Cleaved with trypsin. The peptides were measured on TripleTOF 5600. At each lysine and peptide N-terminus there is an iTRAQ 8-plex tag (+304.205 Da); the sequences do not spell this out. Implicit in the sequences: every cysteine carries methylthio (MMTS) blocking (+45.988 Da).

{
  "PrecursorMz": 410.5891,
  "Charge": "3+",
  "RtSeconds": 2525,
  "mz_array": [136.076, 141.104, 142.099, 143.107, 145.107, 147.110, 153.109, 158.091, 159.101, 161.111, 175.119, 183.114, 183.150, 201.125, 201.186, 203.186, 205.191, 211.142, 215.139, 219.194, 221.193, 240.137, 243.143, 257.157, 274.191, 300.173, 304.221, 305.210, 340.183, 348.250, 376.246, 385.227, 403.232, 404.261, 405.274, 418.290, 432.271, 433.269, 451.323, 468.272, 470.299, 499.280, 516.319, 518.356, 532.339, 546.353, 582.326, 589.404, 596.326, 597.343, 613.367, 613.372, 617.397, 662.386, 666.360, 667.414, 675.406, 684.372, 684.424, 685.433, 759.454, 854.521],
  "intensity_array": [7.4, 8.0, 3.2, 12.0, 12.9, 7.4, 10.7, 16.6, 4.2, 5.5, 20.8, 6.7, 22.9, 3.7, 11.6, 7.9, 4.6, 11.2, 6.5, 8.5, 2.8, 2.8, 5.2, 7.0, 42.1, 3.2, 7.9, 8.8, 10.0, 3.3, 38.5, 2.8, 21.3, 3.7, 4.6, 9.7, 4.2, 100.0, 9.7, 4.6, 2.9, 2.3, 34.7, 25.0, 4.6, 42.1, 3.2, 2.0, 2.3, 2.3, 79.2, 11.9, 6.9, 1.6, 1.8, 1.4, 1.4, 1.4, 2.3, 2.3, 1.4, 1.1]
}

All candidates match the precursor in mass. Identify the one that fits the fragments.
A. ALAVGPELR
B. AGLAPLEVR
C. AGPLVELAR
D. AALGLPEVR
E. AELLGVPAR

The answer is B, AGLAPLEVR.

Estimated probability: 0.99
Peak annotations: 158.091: y1-NH3+; 175.119: y1+; 183.150: internal PL-CO; 211.142: internal PL; 257.157: y2-NH3+; 274.191: y2+; 348.250: a1+; 376.246: b1+; 403.232: y3+; 405.274: a2+; 433.269: b2+; 499.280: y4-NH3+; 516.319: y4+; 518.356: a3+; 546.353: b3+; 613.367: y5+; 617.397: b4+; 854.521: y8+